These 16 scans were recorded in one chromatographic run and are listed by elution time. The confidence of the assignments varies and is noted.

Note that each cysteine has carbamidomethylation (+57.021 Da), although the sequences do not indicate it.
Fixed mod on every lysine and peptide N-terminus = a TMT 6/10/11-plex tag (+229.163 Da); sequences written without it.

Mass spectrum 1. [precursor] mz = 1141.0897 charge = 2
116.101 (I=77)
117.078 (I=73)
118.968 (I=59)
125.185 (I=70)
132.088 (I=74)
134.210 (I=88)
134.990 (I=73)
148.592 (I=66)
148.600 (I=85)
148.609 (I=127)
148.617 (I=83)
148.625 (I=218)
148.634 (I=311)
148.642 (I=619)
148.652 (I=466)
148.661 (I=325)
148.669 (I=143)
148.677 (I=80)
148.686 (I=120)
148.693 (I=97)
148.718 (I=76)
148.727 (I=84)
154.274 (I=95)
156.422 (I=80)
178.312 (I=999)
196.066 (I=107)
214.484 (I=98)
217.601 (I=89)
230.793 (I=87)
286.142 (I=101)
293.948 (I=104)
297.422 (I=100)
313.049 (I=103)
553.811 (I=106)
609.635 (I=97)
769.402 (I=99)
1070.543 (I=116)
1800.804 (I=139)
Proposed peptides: no peptide assigned
Measured neutral mass: 2280.165 Da

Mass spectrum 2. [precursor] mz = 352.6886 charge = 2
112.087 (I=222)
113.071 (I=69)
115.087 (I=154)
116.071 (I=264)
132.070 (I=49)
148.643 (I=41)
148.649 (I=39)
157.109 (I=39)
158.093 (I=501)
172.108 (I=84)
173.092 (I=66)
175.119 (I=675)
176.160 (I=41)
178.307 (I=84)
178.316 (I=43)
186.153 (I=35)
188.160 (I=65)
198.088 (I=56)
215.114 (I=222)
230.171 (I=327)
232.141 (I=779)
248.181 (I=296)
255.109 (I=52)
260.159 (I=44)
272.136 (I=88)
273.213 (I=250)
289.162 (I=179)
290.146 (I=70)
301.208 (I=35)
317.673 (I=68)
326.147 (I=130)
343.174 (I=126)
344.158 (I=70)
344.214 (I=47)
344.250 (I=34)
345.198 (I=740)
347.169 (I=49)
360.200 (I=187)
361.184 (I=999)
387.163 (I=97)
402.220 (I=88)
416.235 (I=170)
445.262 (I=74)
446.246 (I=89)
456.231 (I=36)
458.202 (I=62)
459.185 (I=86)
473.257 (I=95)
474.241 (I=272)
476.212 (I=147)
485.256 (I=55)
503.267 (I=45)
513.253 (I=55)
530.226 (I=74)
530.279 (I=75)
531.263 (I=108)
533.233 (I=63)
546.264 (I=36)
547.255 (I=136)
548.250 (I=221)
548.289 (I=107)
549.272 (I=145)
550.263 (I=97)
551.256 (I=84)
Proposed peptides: unassigned
Measured neutral mass: 703.363 Da

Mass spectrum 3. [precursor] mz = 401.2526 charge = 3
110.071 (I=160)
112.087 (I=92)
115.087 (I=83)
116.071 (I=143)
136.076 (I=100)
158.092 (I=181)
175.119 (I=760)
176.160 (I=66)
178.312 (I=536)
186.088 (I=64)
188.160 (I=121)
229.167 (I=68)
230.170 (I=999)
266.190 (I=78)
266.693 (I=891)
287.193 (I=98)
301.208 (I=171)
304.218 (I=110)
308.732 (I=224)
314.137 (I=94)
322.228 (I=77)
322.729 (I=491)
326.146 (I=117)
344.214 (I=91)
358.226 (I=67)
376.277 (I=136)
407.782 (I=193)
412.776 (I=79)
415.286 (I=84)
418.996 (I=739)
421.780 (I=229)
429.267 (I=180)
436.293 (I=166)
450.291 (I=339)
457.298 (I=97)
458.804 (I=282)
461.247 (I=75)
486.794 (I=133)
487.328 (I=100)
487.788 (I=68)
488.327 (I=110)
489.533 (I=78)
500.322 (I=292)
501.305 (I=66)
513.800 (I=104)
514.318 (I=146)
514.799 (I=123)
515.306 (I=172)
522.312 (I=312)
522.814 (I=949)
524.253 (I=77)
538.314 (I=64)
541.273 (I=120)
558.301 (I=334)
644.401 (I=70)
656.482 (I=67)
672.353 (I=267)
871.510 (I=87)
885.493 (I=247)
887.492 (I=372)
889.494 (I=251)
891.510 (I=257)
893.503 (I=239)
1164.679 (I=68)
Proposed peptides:
1. GKPTGQR [0.90]
Monoisotopic mass: 1200.7344 Da | Cleavages seen: 6 of 6 | Measured neutral mass: 1200.736 Da
Fragment matches: R-NH3 immonium at 112.087, y1-NH3 at 158.092, y1 at 175.119, tag ion at 230.170, b1 at 287.193, b2++ at 322.729, b4-H2O++ at 412.776, b4++ at 421.780, b5++ at 450.291, y4 at 461.247, b6++ at 514.318, y5-NH3 at 541.273, y5 at 558.301

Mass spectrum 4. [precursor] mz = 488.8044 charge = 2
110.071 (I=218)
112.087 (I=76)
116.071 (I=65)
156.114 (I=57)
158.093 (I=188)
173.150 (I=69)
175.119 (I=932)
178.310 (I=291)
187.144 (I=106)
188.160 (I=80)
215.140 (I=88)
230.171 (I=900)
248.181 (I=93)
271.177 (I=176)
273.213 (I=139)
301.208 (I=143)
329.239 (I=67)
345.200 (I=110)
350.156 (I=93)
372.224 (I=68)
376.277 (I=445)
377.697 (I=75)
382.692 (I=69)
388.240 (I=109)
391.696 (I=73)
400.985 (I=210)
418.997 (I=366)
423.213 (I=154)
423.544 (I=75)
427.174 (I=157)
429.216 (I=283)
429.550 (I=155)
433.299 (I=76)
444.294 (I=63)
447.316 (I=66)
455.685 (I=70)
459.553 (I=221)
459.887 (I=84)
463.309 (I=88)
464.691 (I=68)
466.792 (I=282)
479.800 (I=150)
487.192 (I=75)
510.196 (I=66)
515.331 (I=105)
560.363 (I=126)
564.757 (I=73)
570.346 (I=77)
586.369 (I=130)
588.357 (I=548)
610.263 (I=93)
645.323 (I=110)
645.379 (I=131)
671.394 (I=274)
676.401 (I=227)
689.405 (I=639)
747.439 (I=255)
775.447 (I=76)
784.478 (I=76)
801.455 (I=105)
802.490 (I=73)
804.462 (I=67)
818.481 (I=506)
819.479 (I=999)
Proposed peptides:
1. ASTVTLR [0.55]
Measured neutral mass: 975.594 Da
Fragment matches: R-NH3 immonium at 112.087, y1-NH3 at 158.093, y1 at 175.119, tag ion at 230.171, y2-NH3 at 271.177, a1 at 273.213, b1 at 301.208, y3-NH3 at 372.224, b2 at 388.240, prec-H2O++ at 479.800, a4 at 560.363, b4-H2O at 570.346, b4 at 588.357, b5-H2O at 671.394, y6 at 676.401, b5 at 689.405, b6-H2O at 784.478, b6 at 802.490

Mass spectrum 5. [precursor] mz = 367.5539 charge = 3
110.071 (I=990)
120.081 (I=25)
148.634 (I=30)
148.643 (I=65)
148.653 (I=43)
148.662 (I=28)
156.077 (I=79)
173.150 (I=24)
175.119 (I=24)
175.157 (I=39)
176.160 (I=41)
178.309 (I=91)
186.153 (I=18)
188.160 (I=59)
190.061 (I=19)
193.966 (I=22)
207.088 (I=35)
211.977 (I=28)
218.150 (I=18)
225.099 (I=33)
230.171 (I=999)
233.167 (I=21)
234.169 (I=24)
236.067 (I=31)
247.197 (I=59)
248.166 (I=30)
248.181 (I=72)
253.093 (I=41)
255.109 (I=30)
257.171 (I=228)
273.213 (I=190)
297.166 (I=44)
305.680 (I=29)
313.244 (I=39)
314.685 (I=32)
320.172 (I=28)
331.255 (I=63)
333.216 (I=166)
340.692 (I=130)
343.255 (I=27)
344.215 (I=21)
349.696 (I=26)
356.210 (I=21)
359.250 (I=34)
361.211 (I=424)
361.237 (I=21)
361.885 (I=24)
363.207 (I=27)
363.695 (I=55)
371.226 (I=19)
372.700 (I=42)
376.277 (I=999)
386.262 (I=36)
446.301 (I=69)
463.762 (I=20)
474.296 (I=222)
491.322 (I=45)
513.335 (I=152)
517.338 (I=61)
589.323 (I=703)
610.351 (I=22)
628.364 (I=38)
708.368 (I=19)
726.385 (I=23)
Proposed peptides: none found
Measured neutral mass: 1099.640 Da

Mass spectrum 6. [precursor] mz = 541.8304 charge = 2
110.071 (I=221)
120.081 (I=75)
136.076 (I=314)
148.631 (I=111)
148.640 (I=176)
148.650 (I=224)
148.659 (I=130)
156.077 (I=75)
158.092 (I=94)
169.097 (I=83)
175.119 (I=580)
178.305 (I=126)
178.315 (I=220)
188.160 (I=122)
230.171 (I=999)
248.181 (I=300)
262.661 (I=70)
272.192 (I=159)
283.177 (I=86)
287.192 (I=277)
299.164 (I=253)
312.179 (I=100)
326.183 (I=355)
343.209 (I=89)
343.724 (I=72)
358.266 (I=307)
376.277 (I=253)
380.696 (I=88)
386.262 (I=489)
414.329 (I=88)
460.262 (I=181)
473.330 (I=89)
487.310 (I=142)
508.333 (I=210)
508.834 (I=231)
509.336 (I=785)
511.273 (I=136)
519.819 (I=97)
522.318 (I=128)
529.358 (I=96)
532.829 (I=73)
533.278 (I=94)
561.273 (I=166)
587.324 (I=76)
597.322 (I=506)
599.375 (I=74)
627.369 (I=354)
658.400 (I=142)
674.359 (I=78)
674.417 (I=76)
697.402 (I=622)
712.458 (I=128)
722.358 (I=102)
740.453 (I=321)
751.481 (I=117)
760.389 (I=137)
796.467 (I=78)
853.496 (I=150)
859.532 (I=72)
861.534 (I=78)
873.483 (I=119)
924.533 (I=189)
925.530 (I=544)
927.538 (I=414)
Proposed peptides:
1. GVPGSLPAR [0.60]
Measured neutral mass: 1081.646 Da
Fragment matches: y1-NH3 at 158.092, y1 at 175.119, tag ion at 230.171, b1 at 287.192, y3-NH3 at 326.183, y3 at 343.209, a2 at 358.266, b2 at 386.262, prec-H2O++ at 532.829, a5 at 599.375, b5 at 627.369, y7 at 697.402, a6 at 712.458, b6 at 740.453, y8 at 796.467

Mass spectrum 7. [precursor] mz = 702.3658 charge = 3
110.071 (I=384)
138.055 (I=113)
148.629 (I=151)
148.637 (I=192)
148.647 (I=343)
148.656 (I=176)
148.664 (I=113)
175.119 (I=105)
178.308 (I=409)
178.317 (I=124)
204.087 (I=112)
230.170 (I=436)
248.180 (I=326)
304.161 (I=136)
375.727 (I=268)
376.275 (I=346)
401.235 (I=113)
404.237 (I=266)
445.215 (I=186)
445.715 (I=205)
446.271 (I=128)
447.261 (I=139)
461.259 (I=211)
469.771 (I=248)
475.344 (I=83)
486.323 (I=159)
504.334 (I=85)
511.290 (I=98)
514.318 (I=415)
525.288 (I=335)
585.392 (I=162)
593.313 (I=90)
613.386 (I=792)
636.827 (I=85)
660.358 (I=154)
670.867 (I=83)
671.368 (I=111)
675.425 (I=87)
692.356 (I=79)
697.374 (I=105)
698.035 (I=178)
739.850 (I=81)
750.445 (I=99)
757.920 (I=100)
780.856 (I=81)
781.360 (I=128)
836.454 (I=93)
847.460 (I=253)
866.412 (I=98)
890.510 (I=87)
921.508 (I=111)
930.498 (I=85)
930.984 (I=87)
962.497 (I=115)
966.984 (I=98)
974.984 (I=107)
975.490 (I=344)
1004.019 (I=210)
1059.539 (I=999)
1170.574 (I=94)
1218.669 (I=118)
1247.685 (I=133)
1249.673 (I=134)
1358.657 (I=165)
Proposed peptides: unassigned
Measured neutral mass: 2104.076 Da

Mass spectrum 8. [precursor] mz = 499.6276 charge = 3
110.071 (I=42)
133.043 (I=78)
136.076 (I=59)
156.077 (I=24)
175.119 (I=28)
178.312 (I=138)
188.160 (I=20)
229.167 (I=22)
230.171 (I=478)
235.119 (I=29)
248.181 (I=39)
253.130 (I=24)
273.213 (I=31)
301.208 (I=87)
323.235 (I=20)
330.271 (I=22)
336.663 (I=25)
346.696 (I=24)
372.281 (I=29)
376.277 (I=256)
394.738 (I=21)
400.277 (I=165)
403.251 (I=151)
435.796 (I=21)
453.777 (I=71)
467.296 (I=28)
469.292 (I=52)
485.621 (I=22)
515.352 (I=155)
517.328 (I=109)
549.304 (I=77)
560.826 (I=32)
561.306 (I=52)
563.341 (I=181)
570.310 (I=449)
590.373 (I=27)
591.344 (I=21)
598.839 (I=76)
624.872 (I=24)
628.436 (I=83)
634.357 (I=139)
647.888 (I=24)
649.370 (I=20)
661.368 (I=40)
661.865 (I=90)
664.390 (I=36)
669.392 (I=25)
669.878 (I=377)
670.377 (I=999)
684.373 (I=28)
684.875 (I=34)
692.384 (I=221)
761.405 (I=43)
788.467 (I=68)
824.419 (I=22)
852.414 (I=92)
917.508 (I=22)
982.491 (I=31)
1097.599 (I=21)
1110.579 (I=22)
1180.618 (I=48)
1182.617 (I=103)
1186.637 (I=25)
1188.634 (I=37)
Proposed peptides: unassigned
Measured neutral mass: 1495.861 Da

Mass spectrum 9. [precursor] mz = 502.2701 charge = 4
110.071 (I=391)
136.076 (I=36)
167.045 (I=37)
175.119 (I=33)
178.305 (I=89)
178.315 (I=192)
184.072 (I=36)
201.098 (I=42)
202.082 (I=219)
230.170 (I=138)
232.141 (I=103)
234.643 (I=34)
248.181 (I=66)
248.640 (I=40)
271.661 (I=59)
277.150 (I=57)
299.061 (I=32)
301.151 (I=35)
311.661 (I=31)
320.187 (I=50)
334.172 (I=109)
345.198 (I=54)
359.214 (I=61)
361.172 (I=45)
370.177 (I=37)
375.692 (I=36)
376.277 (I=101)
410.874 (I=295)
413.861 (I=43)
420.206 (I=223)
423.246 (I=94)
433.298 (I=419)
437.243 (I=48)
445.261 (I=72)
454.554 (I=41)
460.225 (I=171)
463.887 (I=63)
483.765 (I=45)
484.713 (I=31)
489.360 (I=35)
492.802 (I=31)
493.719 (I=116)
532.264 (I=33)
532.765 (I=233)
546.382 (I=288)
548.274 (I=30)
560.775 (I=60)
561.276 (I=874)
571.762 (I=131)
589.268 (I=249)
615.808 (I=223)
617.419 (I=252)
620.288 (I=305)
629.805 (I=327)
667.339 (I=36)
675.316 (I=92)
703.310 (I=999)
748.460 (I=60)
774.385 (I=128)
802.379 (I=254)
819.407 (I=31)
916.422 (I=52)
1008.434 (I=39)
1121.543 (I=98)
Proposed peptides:
1. SREEAFDGHMAIGK [0.95]
Monoisotopic mass: 2005.0457 Da | Cleavages seen: 7 of 13 | Measured neutral mass: 2005.051 Da
Fragment matches: H immonium at 110.071, tag ion at 230.170, y1 at 376.277, b9+++ at 420.206, y2 at 433.298, b10+++ at 463.887, b7++ at 532.765, y3 at 546.382, b8++ at 561.276, y4 at 617.419, b9++ at 629.805, y5 at 748.460, b8 at 1121.543

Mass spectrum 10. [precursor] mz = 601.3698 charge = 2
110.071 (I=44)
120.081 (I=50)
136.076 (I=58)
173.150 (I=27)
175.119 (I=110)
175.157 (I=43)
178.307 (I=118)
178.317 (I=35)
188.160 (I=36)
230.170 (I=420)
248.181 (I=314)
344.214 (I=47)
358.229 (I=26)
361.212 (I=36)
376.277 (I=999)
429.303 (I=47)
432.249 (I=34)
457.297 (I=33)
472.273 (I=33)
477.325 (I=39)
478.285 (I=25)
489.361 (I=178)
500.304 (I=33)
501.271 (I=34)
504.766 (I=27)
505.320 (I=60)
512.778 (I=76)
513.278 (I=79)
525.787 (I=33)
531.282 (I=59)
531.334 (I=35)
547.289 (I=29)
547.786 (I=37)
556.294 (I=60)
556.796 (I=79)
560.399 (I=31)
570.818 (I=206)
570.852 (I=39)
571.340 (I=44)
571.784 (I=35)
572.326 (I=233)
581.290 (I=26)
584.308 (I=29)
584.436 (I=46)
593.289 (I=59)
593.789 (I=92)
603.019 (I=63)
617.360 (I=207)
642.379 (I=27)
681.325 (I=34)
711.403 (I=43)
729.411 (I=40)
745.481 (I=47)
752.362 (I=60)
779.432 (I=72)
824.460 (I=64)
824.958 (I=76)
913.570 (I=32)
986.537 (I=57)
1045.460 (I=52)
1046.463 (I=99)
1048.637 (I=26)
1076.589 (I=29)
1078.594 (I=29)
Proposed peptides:
1. LNNASPK [0.55]
Measured neutral mass: 1200.725 Da
Fragment matches: tag ion at 230.170, y1 at 376.277, a2 at 429.303, b2 at 457.297, b3 at 571.340, b4 at 642.379, b5-H2O at 711.403, b5 at 729.411

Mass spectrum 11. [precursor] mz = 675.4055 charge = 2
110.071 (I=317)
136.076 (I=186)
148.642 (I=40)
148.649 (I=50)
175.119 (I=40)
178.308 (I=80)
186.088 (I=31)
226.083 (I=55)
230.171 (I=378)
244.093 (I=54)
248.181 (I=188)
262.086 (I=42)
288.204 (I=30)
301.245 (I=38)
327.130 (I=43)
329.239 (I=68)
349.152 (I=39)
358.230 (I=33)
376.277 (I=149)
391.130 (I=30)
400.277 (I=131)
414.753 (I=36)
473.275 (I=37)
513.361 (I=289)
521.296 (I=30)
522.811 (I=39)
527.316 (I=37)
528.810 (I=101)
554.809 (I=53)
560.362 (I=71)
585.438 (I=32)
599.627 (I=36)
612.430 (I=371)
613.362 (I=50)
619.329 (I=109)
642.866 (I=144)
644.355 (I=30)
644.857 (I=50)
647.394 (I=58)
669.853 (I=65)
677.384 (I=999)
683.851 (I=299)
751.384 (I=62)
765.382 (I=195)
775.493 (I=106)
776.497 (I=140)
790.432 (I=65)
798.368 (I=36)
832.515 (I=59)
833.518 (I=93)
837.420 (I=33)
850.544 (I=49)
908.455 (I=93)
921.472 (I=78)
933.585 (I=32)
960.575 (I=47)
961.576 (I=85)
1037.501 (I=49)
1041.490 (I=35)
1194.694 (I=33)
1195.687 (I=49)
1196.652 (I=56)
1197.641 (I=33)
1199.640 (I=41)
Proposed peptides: no peptide assigned
Measured neutral mass: 1348.796 Da

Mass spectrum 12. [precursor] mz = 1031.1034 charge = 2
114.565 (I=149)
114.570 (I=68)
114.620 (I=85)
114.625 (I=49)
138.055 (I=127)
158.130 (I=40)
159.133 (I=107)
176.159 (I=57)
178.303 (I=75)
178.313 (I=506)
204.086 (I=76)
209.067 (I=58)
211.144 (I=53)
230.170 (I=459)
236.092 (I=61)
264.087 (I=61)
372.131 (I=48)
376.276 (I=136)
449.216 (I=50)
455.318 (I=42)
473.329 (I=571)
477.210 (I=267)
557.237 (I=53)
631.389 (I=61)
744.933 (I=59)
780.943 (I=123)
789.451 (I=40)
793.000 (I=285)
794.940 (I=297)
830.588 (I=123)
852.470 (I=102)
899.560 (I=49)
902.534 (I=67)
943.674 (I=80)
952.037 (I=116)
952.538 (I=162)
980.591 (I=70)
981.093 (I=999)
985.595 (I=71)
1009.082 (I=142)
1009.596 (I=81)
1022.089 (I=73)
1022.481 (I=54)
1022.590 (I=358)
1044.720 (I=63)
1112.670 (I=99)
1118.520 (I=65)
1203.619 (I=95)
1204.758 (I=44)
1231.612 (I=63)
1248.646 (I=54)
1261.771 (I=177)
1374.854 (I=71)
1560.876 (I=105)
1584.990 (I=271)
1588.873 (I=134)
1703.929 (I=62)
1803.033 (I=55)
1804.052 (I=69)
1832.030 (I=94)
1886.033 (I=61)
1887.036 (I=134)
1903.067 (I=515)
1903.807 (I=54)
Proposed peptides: unassigned
Measured neutral mass: 2060.192 Da

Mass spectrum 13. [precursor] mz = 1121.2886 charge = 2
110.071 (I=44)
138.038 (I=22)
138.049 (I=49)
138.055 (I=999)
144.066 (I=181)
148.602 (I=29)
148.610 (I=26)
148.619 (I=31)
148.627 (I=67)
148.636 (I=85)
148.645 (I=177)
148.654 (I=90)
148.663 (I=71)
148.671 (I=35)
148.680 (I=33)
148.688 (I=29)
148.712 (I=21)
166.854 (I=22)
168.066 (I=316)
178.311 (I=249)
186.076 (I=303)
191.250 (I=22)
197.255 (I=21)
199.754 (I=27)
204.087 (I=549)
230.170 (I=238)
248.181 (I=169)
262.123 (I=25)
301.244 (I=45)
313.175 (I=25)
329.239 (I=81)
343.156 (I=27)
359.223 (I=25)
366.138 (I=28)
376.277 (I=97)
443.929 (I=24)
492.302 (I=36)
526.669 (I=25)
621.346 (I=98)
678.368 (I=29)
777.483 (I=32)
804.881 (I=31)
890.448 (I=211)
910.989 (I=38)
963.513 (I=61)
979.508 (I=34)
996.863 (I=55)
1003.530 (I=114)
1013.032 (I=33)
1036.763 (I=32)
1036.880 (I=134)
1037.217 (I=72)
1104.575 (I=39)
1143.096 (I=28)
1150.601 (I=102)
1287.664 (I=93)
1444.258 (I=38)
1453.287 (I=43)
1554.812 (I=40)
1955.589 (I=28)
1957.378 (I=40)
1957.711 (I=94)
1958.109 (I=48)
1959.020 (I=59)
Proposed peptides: not identified
Measured neutral mass: 2240.563 Da

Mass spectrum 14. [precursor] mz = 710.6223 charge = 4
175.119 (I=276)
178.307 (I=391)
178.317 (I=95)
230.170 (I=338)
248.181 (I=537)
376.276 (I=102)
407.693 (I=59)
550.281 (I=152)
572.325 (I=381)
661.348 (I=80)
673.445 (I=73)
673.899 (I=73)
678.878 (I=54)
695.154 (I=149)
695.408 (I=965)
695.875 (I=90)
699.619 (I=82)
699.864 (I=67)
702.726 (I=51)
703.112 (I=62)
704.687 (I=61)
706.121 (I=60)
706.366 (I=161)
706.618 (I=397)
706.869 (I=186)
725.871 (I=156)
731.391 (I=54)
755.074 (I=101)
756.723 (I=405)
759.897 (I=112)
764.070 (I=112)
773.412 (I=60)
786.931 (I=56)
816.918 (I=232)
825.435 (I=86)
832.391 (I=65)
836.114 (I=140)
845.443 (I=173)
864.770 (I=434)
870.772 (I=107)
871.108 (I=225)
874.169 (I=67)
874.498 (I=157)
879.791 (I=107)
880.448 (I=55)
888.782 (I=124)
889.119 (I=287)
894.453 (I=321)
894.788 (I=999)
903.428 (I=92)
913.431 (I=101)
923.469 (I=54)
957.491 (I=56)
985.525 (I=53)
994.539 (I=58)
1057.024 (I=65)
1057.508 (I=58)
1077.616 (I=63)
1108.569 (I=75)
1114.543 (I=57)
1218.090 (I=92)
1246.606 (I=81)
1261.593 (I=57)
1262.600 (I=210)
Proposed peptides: none found
Measured neutral mass: 2838.460 Da

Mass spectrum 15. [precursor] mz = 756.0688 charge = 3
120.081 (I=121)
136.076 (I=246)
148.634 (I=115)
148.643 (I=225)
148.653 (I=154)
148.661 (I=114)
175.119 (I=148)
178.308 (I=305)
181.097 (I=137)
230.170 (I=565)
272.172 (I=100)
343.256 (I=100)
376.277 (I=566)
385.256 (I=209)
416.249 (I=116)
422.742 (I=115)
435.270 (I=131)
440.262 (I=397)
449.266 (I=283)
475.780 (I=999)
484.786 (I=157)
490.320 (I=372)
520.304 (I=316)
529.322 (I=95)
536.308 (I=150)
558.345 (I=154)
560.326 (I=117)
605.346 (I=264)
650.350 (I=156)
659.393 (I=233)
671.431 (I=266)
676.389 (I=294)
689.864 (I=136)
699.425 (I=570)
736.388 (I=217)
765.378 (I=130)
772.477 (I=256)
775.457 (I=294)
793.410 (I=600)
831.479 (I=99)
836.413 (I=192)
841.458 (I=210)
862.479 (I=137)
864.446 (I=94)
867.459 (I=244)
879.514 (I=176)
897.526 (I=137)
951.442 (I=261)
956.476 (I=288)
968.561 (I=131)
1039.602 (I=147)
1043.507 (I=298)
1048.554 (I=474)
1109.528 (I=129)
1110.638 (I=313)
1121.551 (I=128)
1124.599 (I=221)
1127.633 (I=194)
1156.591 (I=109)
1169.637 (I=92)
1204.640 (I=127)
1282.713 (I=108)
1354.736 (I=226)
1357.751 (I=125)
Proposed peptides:
1. TASAVIINSASCLESSSLAR [0.70]
Measured neutral mass: 2265.185 Da
Fragment matches: y1 at 175.119, tag ion at 230.170, b4 at 560.326, b5 at 659.393, b6 at 772.477, y10 at 1109.528
Probably mixed in: EIGFVSADVGLDADNCK (3+, m/z 756.73): y1 at 376.277, b3 at 529.322, y2 at 536.308, y3 at 650.350, b4 at 676.389, y4 at 765.378, b5 at 775.457, y5 at 836.413, y6 at 951.442, b8 at 1048.554, y8 at 1121.551, b10 at 1204.640

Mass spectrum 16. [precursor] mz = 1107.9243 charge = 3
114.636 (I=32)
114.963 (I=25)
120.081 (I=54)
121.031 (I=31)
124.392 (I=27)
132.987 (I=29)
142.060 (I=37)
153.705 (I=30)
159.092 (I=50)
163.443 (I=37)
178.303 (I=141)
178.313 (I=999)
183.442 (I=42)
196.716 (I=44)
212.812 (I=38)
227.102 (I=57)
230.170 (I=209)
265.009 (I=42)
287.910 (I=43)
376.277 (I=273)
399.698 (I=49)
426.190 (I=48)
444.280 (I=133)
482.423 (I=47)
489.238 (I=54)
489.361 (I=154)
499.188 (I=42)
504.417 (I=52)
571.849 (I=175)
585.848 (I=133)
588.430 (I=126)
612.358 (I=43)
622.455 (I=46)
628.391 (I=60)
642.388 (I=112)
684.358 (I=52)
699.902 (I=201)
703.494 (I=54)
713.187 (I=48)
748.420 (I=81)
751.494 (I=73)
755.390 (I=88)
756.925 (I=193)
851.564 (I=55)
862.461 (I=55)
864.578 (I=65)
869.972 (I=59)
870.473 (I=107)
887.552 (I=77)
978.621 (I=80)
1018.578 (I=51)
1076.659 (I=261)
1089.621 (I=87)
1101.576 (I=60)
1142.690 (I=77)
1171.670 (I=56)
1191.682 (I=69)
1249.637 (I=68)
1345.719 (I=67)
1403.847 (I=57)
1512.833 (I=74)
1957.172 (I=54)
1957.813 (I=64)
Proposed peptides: not identified
Measured neutral mass: 3320.751 Da

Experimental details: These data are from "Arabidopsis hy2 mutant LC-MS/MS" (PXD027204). The sample was prepared from Arabidopsis thaliana. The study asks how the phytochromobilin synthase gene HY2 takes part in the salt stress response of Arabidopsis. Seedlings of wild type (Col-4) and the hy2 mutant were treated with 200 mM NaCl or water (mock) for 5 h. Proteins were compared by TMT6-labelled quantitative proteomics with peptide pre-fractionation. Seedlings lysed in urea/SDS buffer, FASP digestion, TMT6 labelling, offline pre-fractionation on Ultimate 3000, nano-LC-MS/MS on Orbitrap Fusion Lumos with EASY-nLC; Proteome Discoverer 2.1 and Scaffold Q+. Digest: trypsin. MS instrument: Orbitrap Fusion Lumos | fragmentation: HCD.